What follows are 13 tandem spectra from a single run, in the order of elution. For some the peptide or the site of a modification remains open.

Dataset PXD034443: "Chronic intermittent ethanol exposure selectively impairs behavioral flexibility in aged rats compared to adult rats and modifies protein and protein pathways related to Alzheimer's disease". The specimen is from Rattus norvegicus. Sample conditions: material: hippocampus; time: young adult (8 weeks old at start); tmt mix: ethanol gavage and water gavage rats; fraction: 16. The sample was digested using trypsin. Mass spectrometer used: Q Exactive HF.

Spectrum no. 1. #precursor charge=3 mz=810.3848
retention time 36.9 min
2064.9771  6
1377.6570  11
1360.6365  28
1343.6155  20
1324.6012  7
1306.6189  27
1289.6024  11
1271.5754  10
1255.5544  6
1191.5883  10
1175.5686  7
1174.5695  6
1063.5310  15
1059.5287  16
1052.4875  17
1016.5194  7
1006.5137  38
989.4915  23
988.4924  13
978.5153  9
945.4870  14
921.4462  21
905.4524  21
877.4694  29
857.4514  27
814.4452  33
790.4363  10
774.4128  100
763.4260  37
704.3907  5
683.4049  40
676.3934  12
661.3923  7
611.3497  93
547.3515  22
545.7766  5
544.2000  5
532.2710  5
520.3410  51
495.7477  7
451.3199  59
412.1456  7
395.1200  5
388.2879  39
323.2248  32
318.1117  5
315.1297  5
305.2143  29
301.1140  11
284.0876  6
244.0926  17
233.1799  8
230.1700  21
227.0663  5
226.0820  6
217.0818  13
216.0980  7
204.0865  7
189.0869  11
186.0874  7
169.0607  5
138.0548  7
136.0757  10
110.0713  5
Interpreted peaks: Y immonium (136.08) | int. GQ (186.09) | a(2) (189.09) | int. EN-CO (216.10) | b(2) (217.08) | int. EN-H2O (226.08) | int. EN (244.09) | int. NEG (301.11) | intact tag (305.21) | int. EGQ (315.13) | int. DAM (318.11) | y(1) (451.32) | b(7)^2 (532.27) | int. NK(+304.21) (547.35) | y(2) (611.35) | int. NK(+304.21)N (661.39) | int. ENK(+304.21) (676.39) | b(4) (763.43) | y(3) (774.41) | int. ENK(+304.21)N (790.44) | y(4)-CH4SO (857.45) | b(5) (877.47) | y(4) (921.45) | a(6) (978.52) | b(6)-H2O (988.49) | b(6)-NH3 (989.49) | b(6) (1006.51) | y(5) (1052.49) | y(6)-CH4SO (1059.53) | b(7) (1063.53) | b(8)-NH3 (1174.57) | b(8)-NH3+i (1175.57) | b(8) (1191.59) | b(9)-NH3 (1289.60) | b(9) (1306.62) | b(10)-NH3 (1360.64) | b(10) (1377.66)
Candidate peptides: {"SENK(+304.21)NEGQDAMM(+15.99)YC(+57.02)K(+304.21)": "55%", "SENK(+304.21)NEGQDAM(+15.99)MYC(+57.02)K(+304.21)": "40%"}

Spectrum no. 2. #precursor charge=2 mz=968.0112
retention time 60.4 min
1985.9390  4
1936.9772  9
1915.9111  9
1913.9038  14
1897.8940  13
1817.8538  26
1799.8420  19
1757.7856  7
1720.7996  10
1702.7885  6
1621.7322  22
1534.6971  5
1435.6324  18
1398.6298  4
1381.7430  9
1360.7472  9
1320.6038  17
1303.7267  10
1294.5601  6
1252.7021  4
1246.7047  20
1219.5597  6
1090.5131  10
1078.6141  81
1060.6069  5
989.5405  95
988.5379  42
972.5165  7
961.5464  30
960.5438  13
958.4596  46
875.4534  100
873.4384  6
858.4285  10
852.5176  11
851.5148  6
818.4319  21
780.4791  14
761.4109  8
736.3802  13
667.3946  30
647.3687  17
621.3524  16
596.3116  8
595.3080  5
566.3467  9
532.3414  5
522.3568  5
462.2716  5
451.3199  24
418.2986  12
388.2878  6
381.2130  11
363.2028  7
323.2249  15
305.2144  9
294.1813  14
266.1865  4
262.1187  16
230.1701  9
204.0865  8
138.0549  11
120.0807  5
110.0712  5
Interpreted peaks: F immonium (120.08) | b(2) (262.12) | intact tag (305.21) | y(1) (451.32) | y(2) (566.35) | y(3) (667.39) | y(4) (780.48) | y(5) (851.51)
Candidate peptides: {"FNISNGGPAPEAITDK(+304.21)": "90%"}
Theoretical neutral mass: 1934.0070 Da

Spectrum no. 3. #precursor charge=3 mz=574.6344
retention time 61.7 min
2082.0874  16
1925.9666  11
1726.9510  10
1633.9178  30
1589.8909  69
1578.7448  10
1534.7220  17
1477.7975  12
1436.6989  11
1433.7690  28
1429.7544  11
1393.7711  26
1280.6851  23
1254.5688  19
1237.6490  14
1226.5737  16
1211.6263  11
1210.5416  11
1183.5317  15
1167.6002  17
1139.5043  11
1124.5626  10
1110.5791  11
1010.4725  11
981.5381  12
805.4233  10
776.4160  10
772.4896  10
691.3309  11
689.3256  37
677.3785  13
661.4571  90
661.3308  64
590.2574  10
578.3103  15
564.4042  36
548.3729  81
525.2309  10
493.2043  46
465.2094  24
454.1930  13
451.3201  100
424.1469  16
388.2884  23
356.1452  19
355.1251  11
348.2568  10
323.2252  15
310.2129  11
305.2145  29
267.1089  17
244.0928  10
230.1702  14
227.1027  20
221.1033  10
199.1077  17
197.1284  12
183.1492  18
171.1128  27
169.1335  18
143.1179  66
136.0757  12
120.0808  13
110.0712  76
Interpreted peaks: b(2) (244.09) | intact tag (305.21) | b(4)-NH3 (355.13) | y(1) (451.32) | b(5)-NH3 (454.19) | b(6)-NH3 (525.23) | y(2) (564.40) | y(3) (661.46) | y(4)-NH3 (772.49) | b(12)-NH3 (1254.57)
Candidate peptides: {"QDGAVAMEMQPLK(+304.21)": "85%", "none of these": "15%"}
Theoretical neutral mass: 1720.8813 Da

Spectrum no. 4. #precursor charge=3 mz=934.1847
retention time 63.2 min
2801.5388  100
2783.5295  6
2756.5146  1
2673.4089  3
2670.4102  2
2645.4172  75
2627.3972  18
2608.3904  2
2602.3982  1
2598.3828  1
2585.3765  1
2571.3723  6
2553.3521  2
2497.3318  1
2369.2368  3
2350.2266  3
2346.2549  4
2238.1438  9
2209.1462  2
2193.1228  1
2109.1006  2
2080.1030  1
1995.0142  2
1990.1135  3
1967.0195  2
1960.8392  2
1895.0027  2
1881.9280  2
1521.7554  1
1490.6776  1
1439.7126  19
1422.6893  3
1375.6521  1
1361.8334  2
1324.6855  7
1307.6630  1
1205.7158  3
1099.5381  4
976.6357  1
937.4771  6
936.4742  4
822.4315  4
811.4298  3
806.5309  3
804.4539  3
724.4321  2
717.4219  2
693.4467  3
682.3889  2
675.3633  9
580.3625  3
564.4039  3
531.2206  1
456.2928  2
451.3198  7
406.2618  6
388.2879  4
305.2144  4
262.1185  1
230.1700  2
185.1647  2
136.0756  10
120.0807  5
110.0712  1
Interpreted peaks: a(2) (185.16) | intact tag (305.21) | y(1) (451.32) | b(4) (456.29) | y(2) (564.40) | b(6) (682.39) | y(3) (693.45) | y(4) (806.53) | b(7) (811.43) | y(6) (976.64) | b(11)-NH3 (1307.66) | b(11) (1324.69) | y(11) (1361.83) | b(12)-NH3 (1422.69) | b(12) (1439.71) | b(13)-NH3 (1521.76) | b(18) (1881.93) | a(19) (1967.02) | y(16) (1990.11) | b(19) (1995.01) | b(22) (2350.23) | y(21)-NH3 (2571.37) | y(22)-NH3 (2670.41)
Candidate peptides: {"IVSRPEELREDDVGTGAGLLEIK(+304.21)": "99%"}
Theoretical neutral mass: 2799.5303 Da

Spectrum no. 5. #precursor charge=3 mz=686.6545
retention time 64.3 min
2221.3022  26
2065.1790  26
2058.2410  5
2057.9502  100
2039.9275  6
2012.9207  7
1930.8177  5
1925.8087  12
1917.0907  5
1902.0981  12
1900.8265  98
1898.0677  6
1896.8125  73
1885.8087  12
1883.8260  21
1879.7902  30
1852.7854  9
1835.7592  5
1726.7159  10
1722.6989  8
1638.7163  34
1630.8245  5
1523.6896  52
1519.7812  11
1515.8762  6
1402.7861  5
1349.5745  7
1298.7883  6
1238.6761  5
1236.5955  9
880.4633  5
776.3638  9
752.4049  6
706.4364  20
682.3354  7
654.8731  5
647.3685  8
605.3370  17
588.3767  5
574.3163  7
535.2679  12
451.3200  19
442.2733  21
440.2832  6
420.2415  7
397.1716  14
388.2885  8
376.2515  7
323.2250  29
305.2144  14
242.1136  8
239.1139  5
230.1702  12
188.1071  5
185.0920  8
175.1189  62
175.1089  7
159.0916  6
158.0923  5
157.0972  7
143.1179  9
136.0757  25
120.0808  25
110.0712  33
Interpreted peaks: none
Candidate peptides: no confident match

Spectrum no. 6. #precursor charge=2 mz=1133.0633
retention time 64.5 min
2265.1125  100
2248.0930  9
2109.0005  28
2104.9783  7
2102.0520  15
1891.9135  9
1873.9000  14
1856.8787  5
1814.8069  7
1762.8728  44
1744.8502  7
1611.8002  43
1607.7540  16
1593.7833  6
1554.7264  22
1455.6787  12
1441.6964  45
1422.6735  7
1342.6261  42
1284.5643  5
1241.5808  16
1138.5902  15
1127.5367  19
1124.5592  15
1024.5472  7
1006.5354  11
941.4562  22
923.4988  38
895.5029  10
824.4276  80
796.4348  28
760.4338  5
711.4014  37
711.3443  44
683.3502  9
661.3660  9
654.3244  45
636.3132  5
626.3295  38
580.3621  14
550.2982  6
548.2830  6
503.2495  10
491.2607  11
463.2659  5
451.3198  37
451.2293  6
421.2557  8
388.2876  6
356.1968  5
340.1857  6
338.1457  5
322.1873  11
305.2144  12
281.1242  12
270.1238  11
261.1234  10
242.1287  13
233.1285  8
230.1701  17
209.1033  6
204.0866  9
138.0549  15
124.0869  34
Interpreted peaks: a(2) (233.13) | b(2) (261.12) | intact tag (305.21) | int. PIE (340.19) | b(3)-H2O (356.20) | int. HGII (421.26) | y(1) (451.32) | b(4) (503.25) | y(2) (580.36) | b(11)-NH3^2 (654.32) | b(12)-H2O^2 (711.34) | y(3) (711.40) | a(8) (895.50) | b(8) (923.50) | y(5) (941.46) | b(9)-H2O (1006.54) | b(9) (1024.55) | parent-NH3^2 (1124.56) | y(6) (1127.54) | b(10) (1138.59) | y(7) (1241.58) | y(8) (1342.63) | b(12)-NH3 (1422.67) | b(13) (1554.73) | y(12)-H2O (1744.85) | y(12) (1762.87) | b(15) (1814.81) | y(13)-H2O (1873.90) | y(13) (1891.91) | y(15) (2102.05) | parent (2265.11)
Candidate peptides: {"YPIEHGIITNWDDMEK(+304.21)": "99%"}
Theoretical neutral mass: 2264.1108 Da

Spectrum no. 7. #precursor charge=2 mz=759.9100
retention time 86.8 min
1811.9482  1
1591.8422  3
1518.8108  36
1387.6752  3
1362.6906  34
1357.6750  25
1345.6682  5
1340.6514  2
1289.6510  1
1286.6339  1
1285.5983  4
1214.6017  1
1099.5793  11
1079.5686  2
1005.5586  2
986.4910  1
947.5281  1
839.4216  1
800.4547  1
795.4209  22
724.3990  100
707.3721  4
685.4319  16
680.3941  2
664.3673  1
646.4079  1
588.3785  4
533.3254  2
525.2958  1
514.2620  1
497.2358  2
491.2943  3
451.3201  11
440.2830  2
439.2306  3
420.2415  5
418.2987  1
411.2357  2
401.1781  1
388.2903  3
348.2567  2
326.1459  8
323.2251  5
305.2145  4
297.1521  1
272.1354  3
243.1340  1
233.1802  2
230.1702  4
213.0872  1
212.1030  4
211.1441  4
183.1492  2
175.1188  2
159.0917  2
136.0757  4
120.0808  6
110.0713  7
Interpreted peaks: F immonium (120.08) | y(1) (175.12) | int. PI-CO (183.15) | int. PI (211.14) | int. DP (213.09) | int. IE (243.13) | y(2) (272.14) | intact tag (305.21) | y(3) (401.18) | b(1) (420.24) | y(4)-NH3 (497.24) | y(4) (514.26) | b(2) (533.33) | b(3) (680.39) | y(6)-NH3 (707.37) | y(6) (724.40) | b(4) (795.42) | y(7) (839.42) | y(8) (986.49) | b(6) (1005.56) | y(9) (1099.58) | parent (1518.81)
Candidate peptides: {"(+304.21)-DLFDPIIED(-18.01)R": "75%", "(+304.21)-DLFDPIIE(-18.01)DR": "15%"}

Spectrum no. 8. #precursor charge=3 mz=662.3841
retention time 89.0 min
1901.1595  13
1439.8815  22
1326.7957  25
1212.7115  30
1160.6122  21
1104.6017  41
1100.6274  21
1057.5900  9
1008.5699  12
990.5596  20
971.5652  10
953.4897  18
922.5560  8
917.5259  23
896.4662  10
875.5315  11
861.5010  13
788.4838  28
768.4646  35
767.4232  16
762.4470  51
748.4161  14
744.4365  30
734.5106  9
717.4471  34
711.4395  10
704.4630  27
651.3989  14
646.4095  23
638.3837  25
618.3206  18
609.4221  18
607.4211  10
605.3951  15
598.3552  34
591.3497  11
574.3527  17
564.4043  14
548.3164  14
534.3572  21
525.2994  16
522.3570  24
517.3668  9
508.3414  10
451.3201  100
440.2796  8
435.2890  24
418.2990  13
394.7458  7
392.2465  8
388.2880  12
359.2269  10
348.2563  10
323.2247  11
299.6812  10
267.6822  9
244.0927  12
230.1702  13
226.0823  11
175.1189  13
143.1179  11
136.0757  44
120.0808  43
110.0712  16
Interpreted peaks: y(2)-CH4SO^2 (267.68) | y(2)^2 (299.68) | y(1) (451.32) | y(2)-CH4SO (534.36) | b(2) (548.32) | y(2) (598.36) | y(4)-CH4SO (704.46) | y(3) (711.44) | b(4)-H2O (744.44) | b(4) (762.45) | y(4) (768.46) | b(5) (875.53) | b(6) (990.56) | b(7) (1104.60)
Candidate peptides: {"(+304.21)-GWLTIN(+0.98)NIGIM(+15.99)K(+304.21)": "85%", "(+304.21)-GWLTINN(+0.98)IGIM(+15.99)K(+304.21)": "15%"}
Theoretical neutral mass: 1984.1313 Da

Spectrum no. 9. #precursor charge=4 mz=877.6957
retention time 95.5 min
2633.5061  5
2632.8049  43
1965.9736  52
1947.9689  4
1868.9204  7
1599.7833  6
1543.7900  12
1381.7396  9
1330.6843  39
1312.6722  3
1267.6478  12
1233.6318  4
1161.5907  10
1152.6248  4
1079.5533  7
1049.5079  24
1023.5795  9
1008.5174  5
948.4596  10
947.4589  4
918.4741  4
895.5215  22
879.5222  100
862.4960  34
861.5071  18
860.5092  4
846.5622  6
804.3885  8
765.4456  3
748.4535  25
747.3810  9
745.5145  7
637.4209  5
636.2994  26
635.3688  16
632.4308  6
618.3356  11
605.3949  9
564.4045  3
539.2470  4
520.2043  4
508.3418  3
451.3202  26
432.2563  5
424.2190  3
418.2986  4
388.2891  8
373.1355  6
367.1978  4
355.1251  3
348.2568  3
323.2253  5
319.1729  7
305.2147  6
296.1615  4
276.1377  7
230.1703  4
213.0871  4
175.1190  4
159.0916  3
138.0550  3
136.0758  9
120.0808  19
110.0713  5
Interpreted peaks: F immonium (120.08) | Y immonium (136.08) | W immonium (159.09) | y(1) (175.12) | int. PPT (296.16) | intact tag (305.21) | y(3) (319.17) | int. QED-H2O (355.13) | int. PPTA (367.20) | int. QED (373.14) | int. PPTAG (424.22) | y(4) (432.26) | int. FQED (520.20) | int. PTAGPD (539.25) | y(5) (618.34) | b(3) (635.37) | y(6) (747.38) | b(4) (748.45) | b(5) (895.52) | y(8) (947.46) | b(6) (1023.58) | b(7) (1152.62) | y(10) (1161.59) | b(8) (1267.65) | b(10) (1543.79)
Candidate peptides: {"K(+304.21)SDLFQEDLYPPTAGPDPALTAEEWLSGR": "85%", "(+304.21)-KSDLFQEDLYPPTAGPDPALTAEEWLSGR": "15%"}
Theoretical neutral mass: 3506.7530 Da

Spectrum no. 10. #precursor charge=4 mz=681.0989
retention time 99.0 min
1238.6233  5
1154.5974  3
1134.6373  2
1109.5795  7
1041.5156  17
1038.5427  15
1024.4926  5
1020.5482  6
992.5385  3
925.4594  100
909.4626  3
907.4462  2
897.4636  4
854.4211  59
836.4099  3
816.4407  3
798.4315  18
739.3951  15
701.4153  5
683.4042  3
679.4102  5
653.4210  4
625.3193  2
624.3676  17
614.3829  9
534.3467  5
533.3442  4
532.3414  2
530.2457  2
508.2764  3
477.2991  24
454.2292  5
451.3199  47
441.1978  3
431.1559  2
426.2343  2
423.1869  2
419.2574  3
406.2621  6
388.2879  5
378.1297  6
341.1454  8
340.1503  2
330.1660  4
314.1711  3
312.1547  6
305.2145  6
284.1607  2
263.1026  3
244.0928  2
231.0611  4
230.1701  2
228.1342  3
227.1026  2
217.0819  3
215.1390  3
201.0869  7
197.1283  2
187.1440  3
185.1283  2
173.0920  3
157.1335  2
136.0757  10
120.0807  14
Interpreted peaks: F immonium (120.08) | Y immonium (136.08) | int. AI-CO (157.13) | int. AE-CO (173.09) | int. AI (185.13) | int. TL-CO (187.14) | int. TL-H2O (197.13) | int. AE (201.09) | int. TL (215.14) | int. DT (217.08) | int. LN (228.13) | int. DD (231.06) | int. NE (244.09) | int. FD (263.10) | intact tag (305.21) | int. LDT-H2O (312.15) | int. IAE (314.17) | int. LDT (330.17) | int. FDD (378.13) | b(1) (406.26) | y(1) (451.32) | b(2) (477.30) | y(2) (614.38) | b(3) (624.37) | y(3)-H2O (683.40) | y(3) (701.42) | b(4) (739.40) | y(4) (798.43) | b(5)-H2O (836.41) | b(5) (854.42) | a(6) (897.46) | b(6)-H2O (907.45) | y(5)-H2O (909.46) | b(6) (925.46) | y(6)-NH3 (1024.49) | b(7) (1038.54) | y(6) (1041.52) | b(8) (1109.58) | y(7) (1154.60) | b(9) (1238.62)
Candidate peptides: {"(+304.21)-TAFDDAIAELDTLNED(-18.01)SYK(+304.21)": "50%", "(+304.21)-TAFDDAIAELDTLNE(-18.01)DSYK(+304.21)": "35%", "(+304.21)-TAFDDAIAELDTLNEDS(-18.01)YK(+304.21)": "5%"}

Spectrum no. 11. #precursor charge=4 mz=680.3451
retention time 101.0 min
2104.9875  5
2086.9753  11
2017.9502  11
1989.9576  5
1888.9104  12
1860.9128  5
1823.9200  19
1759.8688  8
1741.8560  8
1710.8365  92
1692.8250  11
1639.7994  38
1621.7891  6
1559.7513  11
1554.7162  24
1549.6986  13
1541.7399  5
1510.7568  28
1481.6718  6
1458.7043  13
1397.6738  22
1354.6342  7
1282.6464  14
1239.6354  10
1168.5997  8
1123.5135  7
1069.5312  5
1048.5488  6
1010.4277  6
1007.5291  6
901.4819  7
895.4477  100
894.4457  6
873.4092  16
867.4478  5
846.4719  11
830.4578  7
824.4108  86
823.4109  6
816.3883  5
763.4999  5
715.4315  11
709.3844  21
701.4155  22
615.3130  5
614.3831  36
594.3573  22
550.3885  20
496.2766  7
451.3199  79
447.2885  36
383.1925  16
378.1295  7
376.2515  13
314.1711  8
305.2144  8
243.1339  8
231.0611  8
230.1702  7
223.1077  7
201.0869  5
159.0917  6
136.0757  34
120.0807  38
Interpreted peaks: F immonium (120.08) | Y immonium (136.08) | int. AE (201.09) | int. DD (231.06) | int. EL (243.13) | intact tag (305.21) | int. IAE (314.17) | b(1) (376.25) | int. FDD (378.13) | b(2) (447.29) | y(1) (451.32) | b(3) (594.36) | y(2) (614.38) | y(3) (701.42) | b(4) (709.38) | b(5) (824.41) | y(4) (830.46) | a(6) (867.45) | b(6) (895.45) | y(9) (1397.67) | b(11) (1458.70) | y(10) (1510.76) | b(12)-H2O (1541.74) | b(12) (1559.75) | y(11)-H2O (1621.79) | y(11) (1639.80) | y(12)-H2O (1692.83) | y(12) (1710.84) | b(14)-H2O (1741.86) | b(14) (1759.87) | y(13) (1823.92) | a(15) (1860.91) | b(15) (1888.91) | a(16) (1989.96) | b(16) (2017.95) | b(17)-H2O (2086.98) | b(17) (2104.99)
Candidate peptides: {"(+304.21)-AAFDDAIAELDTLSEESYK(+304.21) + a sodium ion in place of a proton (+21.982 Da) (site open)": "90%"}

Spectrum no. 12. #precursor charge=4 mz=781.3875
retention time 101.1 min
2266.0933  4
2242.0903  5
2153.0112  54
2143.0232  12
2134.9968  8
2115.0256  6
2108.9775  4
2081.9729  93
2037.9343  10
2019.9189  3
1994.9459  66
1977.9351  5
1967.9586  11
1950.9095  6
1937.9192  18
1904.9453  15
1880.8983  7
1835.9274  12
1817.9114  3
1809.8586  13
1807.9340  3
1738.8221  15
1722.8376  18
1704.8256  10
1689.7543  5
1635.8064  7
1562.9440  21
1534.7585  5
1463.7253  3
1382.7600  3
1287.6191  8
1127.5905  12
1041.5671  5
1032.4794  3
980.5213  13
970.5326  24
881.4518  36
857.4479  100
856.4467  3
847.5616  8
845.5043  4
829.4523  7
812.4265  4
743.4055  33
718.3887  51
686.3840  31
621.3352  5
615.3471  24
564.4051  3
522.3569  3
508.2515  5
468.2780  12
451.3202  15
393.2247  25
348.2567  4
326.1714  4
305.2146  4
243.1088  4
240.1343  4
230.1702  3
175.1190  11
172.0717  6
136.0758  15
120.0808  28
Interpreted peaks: none
Candidate peptides: unidentified

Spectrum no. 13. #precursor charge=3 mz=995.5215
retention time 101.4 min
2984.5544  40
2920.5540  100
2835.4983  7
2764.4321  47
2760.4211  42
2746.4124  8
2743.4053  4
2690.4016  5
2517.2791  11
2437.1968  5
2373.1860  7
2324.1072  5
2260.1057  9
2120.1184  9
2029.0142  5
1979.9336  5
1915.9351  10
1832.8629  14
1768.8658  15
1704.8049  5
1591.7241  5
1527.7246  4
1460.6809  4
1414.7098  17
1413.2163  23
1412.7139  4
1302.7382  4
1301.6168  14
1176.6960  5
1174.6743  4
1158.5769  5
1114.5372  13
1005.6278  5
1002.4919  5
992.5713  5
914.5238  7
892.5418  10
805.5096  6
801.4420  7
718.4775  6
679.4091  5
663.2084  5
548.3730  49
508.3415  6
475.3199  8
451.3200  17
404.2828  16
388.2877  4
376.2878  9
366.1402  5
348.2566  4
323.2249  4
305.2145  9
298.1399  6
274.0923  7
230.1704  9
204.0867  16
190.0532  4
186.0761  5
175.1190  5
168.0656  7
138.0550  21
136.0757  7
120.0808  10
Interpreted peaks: F immonium (120.08) | intact tag (305.21) | a(1) (376.29) | b(1) (404.28) | y(1) (451.32) | b(2) (475.32) | y(2) (548.37) | y(4) (718.48) | y(5) (805.51) | y(6) (892.54) | y(7) (1005.63) | b(11) (1460.68) | b(12)-CH4SO (1527.72) | b(12) (1591.72) | b(13) (1704.80) | b(14)-CH4SO (1768.87) | b(14) (1832.86) | b(15)-CH4SO (1915.94) | b(15) (1979.93) | b(16)-CH4SO (2029.01) | b(19)-CH4SO (2260.11) | b(19) (2324.11) | b(20)-CH4SO (2373.19) | b(20) (2437.20) | y(21)-CH4SO (2517.28) | parent (2984.55)
Candidate peptides: {"(+304.21)-VAMQDATAQM(+15.99)AMLQFISSGLPK(+304.21) and a sodium ion in place of a proton (+21.982 Da), position not fixed by the fragments": "80%", "(+304.21)-VAM(+15.99)QDATAQMAMLQFISSGLPK(+304.21) + a sodium ion in place of a proton (+21.982 Da) (site open)": "5%", "none of these": "15%"}